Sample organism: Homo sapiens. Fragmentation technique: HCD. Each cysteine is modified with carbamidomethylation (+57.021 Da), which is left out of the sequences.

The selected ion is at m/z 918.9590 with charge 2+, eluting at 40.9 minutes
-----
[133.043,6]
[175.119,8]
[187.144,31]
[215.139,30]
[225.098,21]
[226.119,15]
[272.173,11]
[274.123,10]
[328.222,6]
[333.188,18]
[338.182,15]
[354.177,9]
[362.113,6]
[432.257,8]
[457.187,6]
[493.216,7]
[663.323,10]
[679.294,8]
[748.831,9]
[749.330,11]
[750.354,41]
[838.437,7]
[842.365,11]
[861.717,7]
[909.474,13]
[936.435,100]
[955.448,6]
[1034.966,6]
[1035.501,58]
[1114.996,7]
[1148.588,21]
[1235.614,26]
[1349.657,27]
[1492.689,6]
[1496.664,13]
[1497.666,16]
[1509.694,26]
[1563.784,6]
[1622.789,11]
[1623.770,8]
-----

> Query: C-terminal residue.
Arginine, written R.

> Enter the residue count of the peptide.
16 residues in total.

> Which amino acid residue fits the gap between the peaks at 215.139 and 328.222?
The step is 113.083; leucine or isoleucine (L/I) has residue mass 113.084 and matches it.

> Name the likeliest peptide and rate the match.
* TILCNSLVWSCAVTGR	99%

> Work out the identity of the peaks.
C(cam) immonium: 133.04
y(1): 175.12
a(2): 187.14
b(2): 215.14
internal LC: 274.12
b(3): 328.22
y(3): 333.19
internal CNS: 362.11
y(4): 432.26
y(6): 663.32
y(7): 750.35
y(8): 936.44
y(9): 1035.50
y(10): 1148.59
y(11): 1235.61
y(12): 1349.66
y(13): 1509.69
y(14): 1622.79

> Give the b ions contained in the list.
b2 and b3.

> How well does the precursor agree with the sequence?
+0.7 ppm, based on a calculated m/z of 918.9584.

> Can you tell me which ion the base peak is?
The peak at m/z 936.435 comes from y(8), that is, the last 8 residues (WSCAVTGR), charge 1+.